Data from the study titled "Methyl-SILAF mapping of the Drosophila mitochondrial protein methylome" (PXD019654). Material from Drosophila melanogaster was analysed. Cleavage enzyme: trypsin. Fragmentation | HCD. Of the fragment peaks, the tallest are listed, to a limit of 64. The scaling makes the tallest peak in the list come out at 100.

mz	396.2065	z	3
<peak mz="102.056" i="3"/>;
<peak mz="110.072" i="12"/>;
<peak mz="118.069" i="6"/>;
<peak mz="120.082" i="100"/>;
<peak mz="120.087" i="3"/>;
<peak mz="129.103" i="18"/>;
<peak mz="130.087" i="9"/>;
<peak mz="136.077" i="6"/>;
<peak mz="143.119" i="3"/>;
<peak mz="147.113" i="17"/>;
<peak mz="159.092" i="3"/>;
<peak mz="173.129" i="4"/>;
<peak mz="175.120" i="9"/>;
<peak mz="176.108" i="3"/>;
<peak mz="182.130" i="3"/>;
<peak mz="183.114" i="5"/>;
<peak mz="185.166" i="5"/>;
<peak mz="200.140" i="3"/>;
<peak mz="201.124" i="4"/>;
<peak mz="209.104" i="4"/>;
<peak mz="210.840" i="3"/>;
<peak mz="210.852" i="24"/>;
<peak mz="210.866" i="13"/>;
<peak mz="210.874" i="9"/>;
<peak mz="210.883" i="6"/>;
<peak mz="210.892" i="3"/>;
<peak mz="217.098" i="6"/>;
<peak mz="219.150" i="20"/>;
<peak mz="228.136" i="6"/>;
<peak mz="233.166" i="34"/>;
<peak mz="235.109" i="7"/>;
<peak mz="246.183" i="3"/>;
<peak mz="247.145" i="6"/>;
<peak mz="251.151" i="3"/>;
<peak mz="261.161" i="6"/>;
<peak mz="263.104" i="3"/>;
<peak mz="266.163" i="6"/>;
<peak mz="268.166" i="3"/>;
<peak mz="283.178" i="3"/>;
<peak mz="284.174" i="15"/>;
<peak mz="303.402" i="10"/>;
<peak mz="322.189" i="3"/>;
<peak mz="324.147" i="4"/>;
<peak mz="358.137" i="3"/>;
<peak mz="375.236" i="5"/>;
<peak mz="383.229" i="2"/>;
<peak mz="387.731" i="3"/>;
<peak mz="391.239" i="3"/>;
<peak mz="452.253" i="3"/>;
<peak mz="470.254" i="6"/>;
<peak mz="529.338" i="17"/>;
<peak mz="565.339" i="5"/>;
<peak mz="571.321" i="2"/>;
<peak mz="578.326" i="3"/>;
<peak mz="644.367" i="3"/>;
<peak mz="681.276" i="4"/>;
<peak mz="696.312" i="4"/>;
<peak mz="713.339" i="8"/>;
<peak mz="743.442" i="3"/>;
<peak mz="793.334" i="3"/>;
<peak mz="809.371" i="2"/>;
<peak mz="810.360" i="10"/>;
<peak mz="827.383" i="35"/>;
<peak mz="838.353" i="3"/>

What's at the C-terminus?
K, that is, lysine.

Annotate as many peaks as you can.
y1 +K 147.113; y2 +H 284.174; y3 +W 470.254; y5 +NE 713.339; y6 +N 827.383; b2 +VF 247.145; y1-18 129.103; y1-17 130.087; y2-18 266.163; y5-17 696.312; y6-18 809.371; y6-17 810.360; a2 219.150; int. IN-28 200.140; int. IN 228.136; int. FI-28 233.166; int. FI 261.161; int. WH 324.147; int. NNE 358.137; immonium E 102.056; immonium H 110.072; immonium F 120.082; immonium W 159.092

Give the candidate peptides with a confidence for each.
VFINNEWHK
Chance of being right: 99%